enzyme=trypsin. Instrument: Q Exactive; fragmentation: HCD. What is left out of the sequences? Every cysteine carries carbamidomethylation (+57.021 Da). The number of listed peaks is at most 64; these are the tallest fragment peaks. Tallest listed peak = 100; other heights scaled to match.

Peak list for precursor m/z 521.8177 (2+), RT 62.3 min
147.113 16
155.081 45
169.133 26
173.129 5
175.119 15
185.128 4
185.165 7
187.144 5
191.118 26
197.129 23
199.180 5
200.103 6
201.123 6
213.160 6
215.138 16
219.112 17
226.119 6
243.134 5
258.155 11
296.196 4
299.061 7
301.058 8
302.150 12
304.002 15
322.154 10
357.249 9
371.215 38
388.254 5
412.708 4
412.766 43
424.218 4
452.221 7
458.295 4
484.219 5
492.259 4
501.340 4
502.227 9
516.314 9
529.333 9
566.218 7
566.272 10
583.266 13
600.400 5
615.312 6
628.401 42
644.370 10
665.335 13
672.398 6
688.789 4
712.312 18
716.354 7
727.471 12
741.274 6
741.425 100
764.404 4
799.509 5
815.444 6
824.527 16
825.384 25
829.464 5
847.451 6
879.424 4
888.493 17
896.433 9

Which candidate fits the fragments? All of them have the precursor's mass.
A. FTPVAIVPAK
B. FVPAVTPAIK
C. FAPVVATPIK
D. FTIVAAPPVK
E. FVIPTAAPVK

Selected: C, FAPVVATPIK.

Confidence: near certain, 99%
Peak labels: 147.113 [y1]; 191.118 [a2]; 219.112 [b2]; 296.196 [int PVV]; 357.249 [y3]; 412.766 [y8^2]; 458.295 [y4]; 529.333 [y5]; 628.401 [y6]; 727.471 [y7]; 824.527 [y8]